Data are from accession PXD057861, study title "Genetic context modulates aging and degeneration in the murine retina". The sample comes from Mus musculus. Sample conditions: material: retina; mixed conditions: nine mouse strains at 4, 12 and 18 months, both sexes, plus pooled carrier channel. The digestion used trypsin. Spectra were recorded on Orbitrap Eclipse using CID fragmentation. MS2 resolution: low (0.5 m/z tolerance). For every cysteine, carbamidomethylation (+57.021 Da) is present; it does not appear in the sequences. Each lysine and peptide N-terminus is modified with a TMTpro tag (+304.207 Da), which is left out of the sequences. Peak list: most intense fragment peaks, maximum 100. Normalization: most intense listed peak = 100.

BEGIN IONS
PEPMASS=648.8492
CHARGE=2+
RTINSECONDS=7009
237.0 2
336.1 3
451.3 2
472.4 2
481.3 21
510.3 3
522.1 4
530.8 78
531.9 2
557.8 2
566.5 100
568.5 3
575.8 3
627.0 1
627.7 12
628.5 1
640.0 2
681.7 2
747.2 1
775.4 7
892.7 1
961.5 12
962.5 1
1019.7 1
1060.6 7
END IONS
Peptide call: VENGAWVAF
How sure: 90%
Modifications: only the fixed ones | Error: +0.3 ppm | Protein's organism: Mus musculus | Neutral mass: 1295.684 Da | Cleavage: one end was not made by the enzyme | Order not shown by the fragments: V1-A5, A8-F9
Peak labels: 237.0 is y2 +AF; 336.1 is y3 +V; 775.4 is b5; 961.5 is b6 +W; 1060.6 is b7 +V; 640.0 is precursor-H2O^2; 962.5 is b6 13C